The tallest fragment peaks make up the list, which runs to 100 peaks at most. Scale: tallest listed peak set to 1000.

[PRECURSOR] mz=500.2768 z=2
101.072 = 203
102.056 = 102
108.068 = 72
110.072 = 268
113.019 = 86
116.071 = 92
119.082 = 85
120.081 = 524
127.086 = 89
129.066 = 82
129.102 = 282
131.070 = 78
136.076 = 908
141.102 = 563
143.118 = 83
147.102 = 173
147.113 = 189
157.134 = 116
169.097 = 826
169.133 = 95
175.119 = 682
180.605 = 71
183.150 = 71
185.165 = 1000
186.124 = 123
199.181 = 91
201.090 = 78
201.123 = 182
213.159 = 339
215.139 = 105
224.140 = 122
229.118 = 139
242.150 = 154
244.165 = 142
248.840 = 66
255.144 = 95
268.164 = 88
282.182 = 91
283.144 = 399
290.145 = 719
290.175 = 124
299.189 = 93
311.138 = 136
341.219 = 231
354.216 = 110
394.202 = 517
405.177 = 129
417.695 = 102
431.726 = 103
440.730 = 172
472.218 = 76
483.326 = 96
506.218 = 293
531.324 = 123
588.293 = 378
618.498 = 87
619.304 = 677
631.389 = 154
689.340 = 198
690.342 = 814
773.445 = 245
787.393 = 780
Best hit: IVPALTDDR
Reliability: 0.99
Competing matches: none
Mass error: -0.6 ppm
Share of listed intensity explained: 40%
Bonds covered: 7 of 8
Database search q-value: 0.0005
Source protein: ATP-dependent (S)-NAD(P)H-hydrate dehydratase (CHLRE_06g250500v5, A0A2K3DLX4)
Fragment ions: 175.119 -> y1; 185.165 -> a2; 213.159 -> b2; 268.164 -> int. VPA; 282.182 -> int. PAL; 290.145 -> y2; 394.202 -> y7^2+; 405.177 -> y3; 506.218 -> y4; 619.304 -> y5; 690.342 -> y6; 787.393 -> y7

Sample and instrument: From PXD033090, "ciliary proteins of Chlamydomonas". Sample origin: Chlamydomonas reinhardtii. Recorded for this sample: strain: 21gr (CC-1690, mt+); genotype: wild type; material: cilia. Digestion protease: trypsin. Spectra were recorded on Q Exactive HF using HCD fragmentation.